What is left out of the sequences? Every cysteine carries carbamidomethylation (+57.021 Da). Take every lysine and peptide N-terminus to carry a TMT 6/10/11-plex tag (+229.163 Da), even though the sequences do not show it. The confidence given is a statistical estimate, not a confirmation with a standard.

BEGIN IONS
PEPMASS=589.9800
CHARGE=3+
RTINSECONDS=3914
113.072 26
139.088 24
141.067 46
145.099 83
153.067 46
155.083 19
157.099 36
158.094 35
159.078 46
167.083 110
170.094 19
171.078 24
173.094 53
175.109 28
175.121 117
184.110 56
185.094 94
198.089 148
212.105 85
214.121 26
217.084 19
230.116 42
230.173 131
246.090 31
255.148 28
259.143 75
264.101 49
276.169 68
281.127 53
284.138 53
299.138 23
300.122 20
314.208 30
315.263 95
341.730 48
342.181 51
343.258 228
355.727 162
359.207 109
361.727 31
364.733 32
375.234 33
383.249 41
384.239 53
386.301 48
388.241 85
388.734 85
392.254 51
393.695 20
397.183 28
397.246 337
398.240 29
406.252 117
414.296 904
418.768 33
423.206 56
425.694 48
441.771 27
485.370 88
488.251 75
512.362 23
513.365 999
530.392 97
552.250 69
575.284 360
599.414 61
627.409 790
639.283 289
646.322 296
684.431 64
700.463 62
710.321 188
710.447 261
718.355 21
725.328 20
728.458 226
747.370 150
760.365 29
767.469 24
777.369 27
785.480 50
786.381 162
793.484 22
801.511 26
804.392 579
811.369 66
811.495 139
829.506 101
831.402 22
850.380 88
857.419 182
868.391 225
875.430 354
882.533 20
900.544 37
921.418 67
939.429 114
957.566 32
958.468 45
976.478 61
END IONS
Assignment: IAVNTTAGTASEM(ox)TR
Estimated probability: 99%
Mods: oxidation on M13
Molecular formula: C69[13C]4H127N20[15N]O27S
Matched intensity: 74%
Protein match: Iron-containing alcohol dehydrogenase (Dhaf_0514, B8FUT5)
Observed mass: 1766.918 Da
Order not fixed by the main ion series: none
Fragment annotation: int GT-H2O 141.067; int TA-CO 145.099; int TA-H2O 155.083; y(1)-NH3+ 158.094; int GT 159.078; int TA 173.094; y(1)+ 175.121; y(3)++ 212.105; int VN 214.121; int SE 217.084; int TAG 230.116; tag ion 230.173; y(2)-NH3+ 259.143; y(2)+ 276.169; a(1)+ 315.263; b(1)+ 343.258; y(3)-CH4SO+ 359.207; a(2)+ 386.301; y(7)-H2O++ 397.183; b(2)+ 414.296; y(3)+ 423.206; y(8)-H2O++ 425.694; a(3)+ 485.370; y(4)-CH4SO+ 488.251; b(3)+ 513.365; y(4)+ 552.250; y(5)-CH4SO+ 575.284; a(4)+ 599.414; b(4)+ 627.409; y(5)+ 639.283; y(6)-CH4SO+ 646.322; a(5)+ 700.463; y(6)+ 710.321; b(5)-H2O+ 710.447; b(5)+ 728.458; y(7)-CH4SO+ 747.370; a(6)+ 801.511; y(8)-CH4SO+ 804.392; y(7)+ 811.369; b(6)-H2O+ 811.495; b(6)+ 829.506; y(8)-H2O+ 850.380; y(8)+ 868.391; y(9)-CH4SO+ 875.430; b(7)-H2O+ 882.533; b(7)+ 900.544; y(9)-H2O+ 921.418; y(9)+ 939.429; b(8)+ 957.566; y(10)-CH4SO+ 976.478

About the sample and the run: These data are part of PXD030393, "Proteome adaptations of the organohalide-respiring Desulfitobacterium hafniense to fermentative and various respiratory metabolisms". The material is from Desulfitobacterium hafniense DCB-2. Sample conditions: strain: DCB-2; material: cells; extract: OFF-Gel peptide fraction; fraction: 04. The digestion used trypsin. Measured on Orbitrap Fusion Lumos (HCD).